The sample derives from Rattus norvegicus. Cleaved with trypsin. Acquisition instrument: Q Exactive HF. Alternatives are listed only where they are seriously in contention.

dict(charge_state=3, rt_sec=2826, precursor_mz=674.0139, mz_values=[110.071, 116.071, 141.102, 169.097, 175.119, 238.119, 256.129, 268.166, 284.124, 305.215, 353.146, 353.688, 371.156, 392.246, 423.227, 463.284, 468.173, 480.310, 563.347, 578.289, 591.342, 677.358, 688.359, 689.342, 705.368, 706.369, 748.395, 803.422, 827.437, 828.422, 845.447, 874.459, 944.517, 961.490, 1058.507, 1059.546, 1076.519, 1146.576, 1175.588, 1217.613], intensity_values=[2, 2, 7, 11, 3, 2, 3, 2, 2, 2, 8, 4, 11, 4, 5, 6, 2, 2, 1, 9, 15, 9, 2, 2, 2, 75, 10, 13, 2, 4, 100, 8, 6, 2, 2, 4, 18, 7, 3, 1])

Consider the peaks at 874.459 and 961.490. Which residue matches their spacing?
The observed gap, 87.031, agrees with the residue mass of serine (S), 87.032.

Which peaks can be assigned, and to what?
141.102: internal PA-CO
169.097: internal PA
175.119: y1
238.119: internal PAS-H2O
256.129: internal PAS
268.166: internal VPA
284.124: internal DPA
305.215: cleaved tag
371.156: internal DPAS
392.246: b1
423.227: y8^2
463.284: b2
563.347: a3
578.289: y5
591.342: b3
677.358: y6
688.359: b4-H2O
689.342: b4-NH3
706.369: b4
748.395: y7
803.422: b5
827.437: y8-H2O
828.422: y8-NH3
845.447: y8
874.459: b6
944.517: y9
961.490: b7
1058.507: b8-H2O
1059.546: y10
1076.519: b8
1146.576: y11
1175.588: b9
1217.613: y12

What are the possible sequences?
[+304.2071]-SAQDPASDVPAVSQSTR
Estimated probability: 99%
Runners-up: none

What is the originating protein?
Adenomatous polyposis coli protein (Apc, P70478), residues 1312 to 1328.

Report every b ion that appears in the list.
b1, b2, b3, b4, b5, b6, b7, b8 and b9.